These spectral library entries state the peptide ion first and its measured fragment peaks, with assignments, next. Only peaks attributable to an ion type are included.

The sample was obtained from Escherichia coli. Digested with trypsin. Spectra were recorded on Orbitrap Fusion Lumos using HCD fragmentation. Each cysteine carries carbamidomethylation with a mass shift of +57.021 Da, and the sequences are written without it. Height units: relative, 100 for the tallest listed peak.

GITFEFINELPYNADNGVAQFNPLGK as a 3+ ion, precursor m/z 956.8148
204.135 19 y2+
414.273 45 y4+
528.316 19 y5+
561.233 12 internal PYNAD
675.385 22 y6+
695.343 12 b6+
803.444 26 y7+
808.427 18 b7+
844.414 16 y16-NH3++
852.924 62 y16++
874.482 100 y8+
909.466 22 y17++
973.551 10 y9+
1030.574 12 y10+
1034.489 12 b9-NH3+
1051.516 19 b9+
1144.613 15 y11+
1146.588 10 b10-H2O+
1164.598 45 b10+
1259.645 13 y12+
Estimated confidence: very high, 99%